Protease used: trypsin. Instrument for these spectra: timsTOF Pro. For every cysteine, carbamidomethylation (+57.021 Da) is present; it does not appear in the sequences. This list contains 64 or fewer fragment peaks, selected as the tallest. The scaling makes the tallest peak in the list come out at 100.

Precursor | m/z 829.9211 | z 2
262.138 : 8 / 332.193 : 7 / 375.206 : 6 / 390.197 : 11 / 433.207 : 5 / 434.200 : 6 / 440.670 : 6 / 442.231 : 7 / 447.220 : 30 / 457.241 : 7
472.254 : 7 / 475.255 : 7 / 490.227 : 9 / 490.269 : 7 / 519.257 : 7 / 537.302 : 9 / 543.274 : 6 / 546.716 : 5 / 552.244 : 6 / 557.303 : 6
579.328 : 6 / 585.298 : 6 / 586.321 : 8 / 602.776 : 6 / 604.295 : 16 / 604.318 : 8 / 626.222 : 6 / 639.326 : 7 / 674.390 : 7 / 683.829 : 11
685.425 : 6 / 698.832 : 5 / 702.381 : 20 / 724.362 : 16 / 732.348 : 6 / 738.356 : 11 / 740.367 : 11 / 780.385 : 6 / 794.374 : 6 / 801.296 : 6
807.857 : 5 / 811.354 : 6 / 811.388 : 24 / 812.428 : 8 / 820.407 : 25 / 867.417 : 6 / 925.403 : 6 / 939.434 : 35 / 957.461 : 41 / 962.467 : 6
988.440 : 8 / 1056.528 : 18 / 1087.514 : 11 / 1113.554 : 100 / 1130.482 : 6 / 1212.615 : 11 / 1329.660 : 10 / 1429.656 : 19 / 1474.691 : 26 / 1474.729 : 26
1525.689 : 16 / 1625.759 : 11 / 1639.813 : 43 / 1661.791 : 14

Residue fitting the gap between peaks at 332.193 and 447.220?
The match is aspartate (D): gap 115.027, residue mass 115.027.

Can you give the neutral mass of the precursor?
1657.828 Da, where the mass equals 2 times (m/z − 1.00728).

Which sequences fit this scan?
AIFDVGVQPQDVQDK 99%

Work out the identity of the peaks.
262.14: y2; 390.20: y3; 604.30: y5; 732.35: y6; 957.46: y8; 1056.53: y9; 1113.55: y10; 1212.62: y11; 1474.73: y13; 332.19: b3; 447.22: b4; 702.38: b7; 811.39: y7-H2O; 585.30: b6-H2O; 812.43: b8-H2O; 475.26: internal-IFDV

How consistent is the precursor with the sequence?
Error -2.1 ppm vs. calculated m/z 829.9229.

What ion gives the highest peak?
The ion at m/z 1113.554 is y10, corresponding to the last 10 residues (GVQPQDVQDK), charge 1+.

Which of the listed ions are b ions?
b3, b4 and b7.